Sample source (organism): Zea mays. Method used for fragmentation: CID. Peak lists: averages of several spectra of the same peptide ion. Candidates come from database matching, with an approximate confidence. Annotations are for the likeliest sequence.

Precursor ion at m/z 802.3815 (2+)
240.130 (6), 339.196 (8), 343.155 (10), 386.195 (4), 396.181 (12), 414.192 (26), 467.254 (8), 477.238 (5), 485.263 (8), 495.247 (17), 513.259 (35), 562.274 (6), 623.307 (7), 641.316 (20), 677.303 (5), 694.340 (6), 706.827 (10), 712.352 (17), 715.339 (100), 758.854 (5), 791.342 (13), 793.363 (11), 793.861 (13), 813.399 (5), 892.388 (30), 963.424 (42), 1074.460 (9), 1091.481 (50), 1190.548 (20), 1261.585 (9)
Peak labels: {"240.130": "int PAA", "339.196": "int PAAV", "343.155": "b4", "386.195": "a5", "414.192": "b5", "467.254": "int PAAVQ", "485.263": "a6", "495.247": "b6-H2O", "513.259": "b6", "562.274": "y6", "623.307": "b7-H2O", "641.316": "b7", "677.303": "y7", "694.340": "b8-H2O", "706.827": "y15-NH3(2+)", "712.352": "b8", "715.339": "y15(2+)", "758.854": "y16(2+)", "791.342": "y8", "793.363": "p-H2O(2+)", "793.861": "p-NH3(2+)", "813.399": "b9", "892.388": "y9", "963.424": "y10", "1074.460": "y11-NH3", "1091.481": "y11", "1190.548": "y12", "1261.585": "y13"}
First choice: SSPAAVQATNDDAAASK
Confidence: very strong, 99%
Other candidates: n/a
Mods: none | Elemental formula: C64H106N20O28